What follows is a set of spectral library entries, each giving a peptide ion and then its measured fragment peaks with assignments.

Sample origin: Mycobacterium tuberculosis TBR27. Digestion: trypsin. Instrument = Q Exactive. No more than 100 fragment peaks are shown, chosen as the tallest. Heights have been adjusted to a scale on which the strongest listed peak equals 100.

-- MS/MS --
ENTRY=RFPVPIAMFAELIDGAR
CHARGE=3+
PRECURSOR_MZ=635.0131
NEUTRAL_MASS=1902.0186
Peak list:
1687.515 (25)
912.510 (72) <b8>
888.487 (24)
845.463 (24)
844.444 (66) <y8>
781.473 (74) <b7>
773.414 (23) <y7>
759.438 (26)
660.366 (35)
644.368 (64) <y6>
643.343 (20)
547.283 (90)
531.287 (71) <y5>
500.299 (56) <b4>
456.759 (25) <b8++>
432.256 (61)
431.193 (23)
418.205 (25) <y4>
391.240 (18) <b7++>
303.177 (100) <y3>
299.680 (23)
299.179 (21) <b5++>
283.140 (22)
221.190 (15)
201.086 (15) <internal-AE>
175.119 (30) <y1>
171.310 (14)
157.133 (12)
143.118 (20)
120.081 (92) <immonium F>
Certainty: confident, 99%

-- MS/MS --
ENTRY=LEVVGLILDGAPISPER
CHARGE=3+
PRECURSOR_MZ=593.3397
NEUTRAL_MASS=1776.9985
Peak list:
1167.632 (2) <y11>
1054.555 (6) <y10>
950.453 (3)
941.465 (15) <y9>
896.507 (2)
879.417 (4)
826.440 (15) <y8>
769.418 (3) <y7>
766.336 (8)
748.320 (2)
724.458 (10) <b7>
698.382 (100) <y6>
696.464 (2) <a7>
681.357 (4) <y6-NH3>
679.439 (2)
637.291 (4)
626.380 (2)
625.392 (5)
611.377 (17) <b6>
601.331 (15) <y5>
583.386 (5) <a6>
566.356 (5)
524.307 (2)
512.308 (9)
509.334 (2)
508.253 (4)
498.291 (7) <b5>
496.347 (1)
494.297 (3)
488.246 (40) <y4>
484.314 (2)
482.334 (2)
480.280 (3) <b5-H2O>
471.219 (4) <y4-NH3>
470.296 (1) <a5>
458.222 (2)
453.271 (1)
441.270 (2) <b4>
437.311 (1)
413.278 (2) <a4>
410.264 (2)
401.214 (9) <y3>
399.224 (6) <internal-ILDG>
397.281 (2) <internal-GLIL>
384.187 (5) <y3-NH3>
383.265 (5) <internal-VGLI>
381.213 (2)
369.250 (3) <internal-VVGL>
367.197 (2)
361.182 (3)
357.176 (3) <internal-LDGA>
355.269 (2)
355.070 (17)
349.695 (27) <y6++>
342.202 (15) <b3>
341.252 (3)
341.184 (2) <y6-NH3++>
340.690 (2) <y6-H2O++>
338.246 (1)
329.182 (2)
328.187 (2) <internal-EVV>
311.170 (2)
299.062 (3)
298.176 (4) <internal-PIS>
286.139 (9) <internal-LDG>
285.009 (8)
284.196 (6) <internal-GLI>
270.180 (5) <internal-VGL>
256.165 (3) <internal-VVG>
244.134 (3) <b2 isotope>
244.093 (3) <internal-DGA>
243.134 (21) <b2>
239.095 (3)
229.118 (10) <internal-EV>
227.175 (3) <internal-LI>
227.102 (2) <internal-PE>
225.160 (1)
221.084 (1)
215.139 (13) <a2>
211.144 (7) <internal-PI>
201.123 (2) <internal-IS>
199.181 (3) <internal-LI-CO>
197.129 (2)
183.149 (19) <internal-PI-CO>
175.119 (13) <y1>
173.055 (4) <internal-DG>
171.149 (2)
171.112 (2) <internal-GL>
157.133 (2)
143.118 (2) <internal-GL-CO>
120.081 (2)
Certainty: confident, 99%

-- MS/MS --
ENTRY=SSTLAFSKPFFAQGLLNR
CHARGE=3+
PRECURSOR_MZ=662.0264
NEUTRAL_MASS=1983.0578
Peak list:
1378.768 (3)
1377.771 (2) <y12>
1290.722 (1) <y11>
1162.636 (100) <y10>
1145.611 (7) <y10-NH3>
1137.599 (1)
1065.587 (10) <y9>
918.513 (20) <y8>
901.495 (1)
855.981 (4)
854.977 (1) <y15++>
825.426 (3)
799.430 (7)
798.440 (13) <y14++>
789.930 (3) <y14-NH3++>
771.447 (24) <y7>
762.921 (9) <y13++>
754.412 (5) <y7-NH3>
736.392 (1)
700.410 (23) <y6>
692.867 (1)
689.387 (5) <y12++>
683.385 (8) <y6-NH3>
678.359 (3)
645.868 (11) <y11++>
637.358 (3) <y11-NH3++>
636.865 (4)
607.321 (1)
591.306 (4)
581.820 (13) <y10++>
572.352 (49) <y5>
571.286 (1)
520.286 (3) <internal-KPFF>
515.330 (7) <y4>
463.234 (5) <internal-PFFA>
460.244 (4) <b5>
442.231 (5) <b5-H2O>
434.244 (1) <internal-AFSK>
424.216 (5)
416.227 (2)
414.232 (1)
402.246 (15) <y3>
397.207 (3)
392.197 (7) <internal-PFF>
389.203 (1) <b4>
371.192 (10) <b4-H2O>
363.202 (5) <internal-FSK>
361.208 (4) <a4>
355.199 (1)
353.182 (3)
345.191 (4) <internal-FSK-H2O>
343.198 (5)
341.703 (4)
337.187 (1)
332.197 (1) <internal-LAF>
329.146 (3)
326.171 (1)
325.187 (5)
311.136 (1)
306.144 (4) <internal-AFS>
289.161 (7) <y2>
287.176 (3)
286.176 (6) <internal-TLA>
284.160 (4)
284.125 (3)
276.119 (10) <b3>
272.161 (1)
272.135 (6) <y2-NH3>
268.166 (8) <internal-TLA-H2O>
266.150 (2)
258.108 (43) <b3-H2O>
245.128 (13) <internal-PF>
240.098 (24)
240.075 (1)
235.107 (4) <internal-FS>
230.113 (3)
226.119 (1)
219.113 (7) <internal-AF>
217.135 (15) <internal-PF-CO>
216.134 (46) <internal-SK>
215.139 (11) <internal-TL>
212.103 (4)
207.113 (3) <internal-FS-CO>
198.123 (11) <internal-SK-H2O>
197.128 (7) <internal-TL-H2O>
191.118 (8) <internal-AF-CO>
187.144 (28) <internal-TL-CO>
185.128 (6) <internal-LA>
175.119 (10) <y1>
175.072 (4) <b2>
171.112 (2) <internal-GL>
171.076 (3)
169.133 (7)
158.092 (1) <y1-NH3>
157.133 (1) <internal-LA-CO>
157.061 (4) <b2-H2O>
147.076 (5) <a2>
129.102 (64)
129.066 (7)
120.081 (18) <immonium F>
Certainty: confident, 99%

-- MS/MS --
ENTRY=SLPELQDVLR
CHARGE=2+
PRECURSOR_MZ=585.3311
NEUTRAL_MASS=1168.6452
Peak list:
969.535 (69) <y8>
929.541 (3)
927.538 (6)
872.485 (58) <y7>
858.488 (4)
855.470 (7)
854.469 (5) <y7-H2O>
842.520 (3)
813.452 (6)
795.425 (2)
772.452 (2)
764.920 (8)
764.415 (2)
761.384 (2)
745.421 (7)
743.442 (100) <y6>
729.426 (7)
707.410 (6)
706.909 (3)
702.396 (2)
700.374 (6)
698.400 (2)
682.340 (2) <internal-PELQDV>
658.357 (2)
650.367 (10)
643.350 (6)
630.356 (44) <y5>
613.335 (7) <y5-NH3>
612.344 (2) <y5-H2O>
583.271 (7) <internal-PELQD>
565.270 (2)
546.298 (5)
531.295 (2)
502.298 (21) <y4>
489.273 (2)
485.272 (93) <y8++>
476.763 (8) <y8-NH3++>
476.267 (6) <y8-H2O++>
468.254 (2)
440.213 (5)
394.203 (2)
387.272 (25) <y3>
357.177 (2) <internal-LQD>
343.162 (1) <internal-QDV>
340.186 (16) <internal-LPE>
327.202 (2)
322.181 (2) <internal-LPE-H2O>
313.187 (2)
288.204 (11) <y2>
286.141 (5)
271.177 (3) <y2-NH3>
270.109 (1)
268.167 (1)
258.145 (3)
254.150 (2)
244.166 (3)
244.092 (1) <internal-QD>
242.150 (8) <internal-LQ>
231.097 (2)
229.119 (2)
228.133 (2)
227.103 (73) <internal-PE>
227.080 (3)
226.154 (2)
226.119 (7)
225.123 (2)
215.139 (7)
213.160 (2) <internal-VL>
213.087 (11)
212.103 (2)
201.124 (19) <b2>
200.139 (3)
199.180 (3)
199.108 (44) <internal-PE-CO>
197.128 (5)
187.144 (6)
187.107 (2)
185.165 (2) <internal-VL-CO>
185.128 (2)
185.091 (2)
183.150 (3)
175.119 (28) <y1>
173.129 (80) <a2>
173.113 (3)
171.113 (6)
169.134 (2)
169.096 (2)
159.091 (3)
159.077 (1)
158.093 (3) <y1-NH3>
155.082 (6)
147.113 (5)
143.118 (3)
141.102 (2)
136.076 (6)
130.087 (2)
129.103 (7)
129.066 (1)
127.087 (2)
120.081 (12)
Certainty: confident, 99%

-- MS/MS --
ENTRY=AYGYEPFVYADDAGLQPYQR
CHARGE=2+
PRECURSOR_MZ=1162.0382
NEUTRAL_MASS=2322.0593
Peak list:
1739.834 (45) <y15>
1642.772 (7) <y14>
1495.727 (17) <y13>
1396.649 (75) <y12>
1234.574 (18) <y11 isotope>
1233.587 (37) <y11>
1047.521 (28) <y9>
933.514 (14) <y8 isotope>
932.494 (46) <y8>
927.422 (8) <b8>
861.461 (24) <y7>
828.357 (11) <b7>
804.435 (3) <y6>
693.322 (10) <internal-PFVYAD>
691.353 (18) <y5>
674.332 (3) <y5-NH3>
673.347 (7)
618.296 (3)
594.257 (2)
584.235 (10) <b5>
578.295 (4) <internal-PFVYA>
566.218 (2) <b5-H2O>
563.293 (100) <y4>
557.239 (3) <a5 isotope>
556.242 (9) <a5>
550.300 (7)
546.263 (11) <y4-NH3>
539.212 (10)
538.231 (4)
513.198 (7) <internal-YGYE>
511.218 (3)
507.262 (3) <internal-PFVY>
468.174 (3)
455.235 (4)
428.203 (2)
427.192 (18)
421.173 (10)
415.231 (4)
410.171 (8)
403.160 (2)
389.181 (2) <internal-QPY>
384.155 (8) <internal-YGY>
376.151 (2)
364.149 (8)
358.140 (2)
356.160 (4)
350.133 (14) <internal-GYE>
346.139 (2)
344.197 (29) <internal-PFV>
328.166 (2)
319.128 (7)
316.201 (3)
316.165 (2)
303.178 (3) <y2>
293.113 (8) <internal-YE>
292.129 (34) <b3>
291.133 (4)
286.151 (2) <y2-NH3>
285.168 (2) <y2-H2O>
262.155 (3)
261.158 (2)
247.109 (2)
245.128 (43) <internal-PF>
235.107 (20) <b2>
221.092 (25) <internal-YG>
219.149 (6)
217.133 (20) <internal-PF-CO>
207.113 (19) <a2>
201.087 (3)
193.097 (27) <internal-YG-CO>
189.665 (1)
175.119 (9) <y1>
136.076 (39) <immonium Y>
120.081 (8) <immonium F>
Certainty: probable, 95%